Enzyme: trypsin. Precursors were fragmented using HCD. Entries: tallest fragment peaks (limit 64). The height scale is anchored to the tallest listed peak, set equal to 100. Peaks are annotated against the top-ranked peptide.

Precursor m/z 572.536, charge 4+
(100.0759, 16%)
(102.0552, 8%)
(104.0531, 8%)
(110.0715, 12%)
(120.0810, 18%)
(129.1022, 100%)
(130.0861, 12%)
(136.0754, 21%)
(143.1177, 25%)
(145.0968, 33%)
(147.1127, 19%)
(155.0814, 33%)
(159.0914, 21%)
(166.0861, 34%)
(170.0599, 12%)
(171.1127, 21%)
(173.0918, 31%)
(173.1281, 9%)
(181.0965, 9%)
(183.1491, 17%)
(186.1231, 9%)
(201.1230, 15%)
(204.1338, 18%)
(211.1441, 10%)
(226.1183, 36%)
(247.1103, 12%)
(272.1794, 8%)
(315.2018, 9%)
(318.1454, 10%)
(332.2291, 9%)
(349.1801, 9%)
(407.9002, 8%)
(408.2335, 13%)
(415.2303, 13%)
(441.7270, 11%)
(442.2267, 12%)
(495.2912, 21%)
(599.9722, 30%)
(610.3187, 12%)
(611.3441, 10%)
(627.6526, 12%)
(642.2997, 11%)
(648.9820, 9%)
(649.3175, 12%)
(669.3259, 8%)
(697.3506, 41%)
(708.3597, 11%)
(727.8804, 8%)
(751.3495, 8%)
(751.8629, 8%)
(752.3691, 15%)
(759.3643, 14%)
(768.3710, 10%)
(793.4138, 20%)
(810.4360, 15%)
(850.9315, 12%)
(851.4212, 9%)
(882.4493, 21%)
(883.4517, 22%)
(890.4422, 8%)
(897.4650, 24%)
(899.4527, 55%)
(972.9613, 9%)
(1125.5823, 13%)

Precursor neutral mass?
Neutral mass: 2286.115 Da; formula: (m/z − 1.00728) × 4.

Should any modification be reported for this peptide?
Yes, the peptide bears oxidation on M5.

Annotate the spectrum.
147.1127 -> y1 +K | 204.1338 -> y2 +G | 332.2291 -> y3 +K | 495.2912 -> y4 +Y | 610.3187 -> y5 +D | 697.3506 -> y6 +S | 349.1801 -> y6++ | 810.4360 -> y7 +L | 897.4650 -> y8 +S | 1125.5823 -> y10 +DI | 793.4138 -> y14++ | 850.9315 -> y15++ +D | 899.4527 -> y16++ +P | 599.9722 -> y16+++ | 648.9820 -> y17+++ +M(+15.99) | 173.0918 -> b2 +AT | 129.1022 -> y1-H2O | 130.0861 -> y1-NH3 | 186.1231 -> y2-H2O | 315.2018 -> y3-NH3 | 890.4422 -> y16-H2O++ | 155.0814 -> b2-H2O | 226.1183 -> b3-H2O | 145.0968 -> a2 | 143.1177 -> internal AV-CO | 171.1127 -> internal AV | 173.1281 -> internal IS-CO | 201.1230 -> internal IS | 247.1103 -> internal VM(+15.99) | 318.1454 -> internal AVM(+15.99) | 104.0531 -> imm M | 120.0810 -> imm F | 136.0754 -> imm Y | 649.3175 -> y17+++ M+1

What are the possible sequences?
ATAVM(+15.99)PDGQFKDISLSDYKGK (confidence 99%)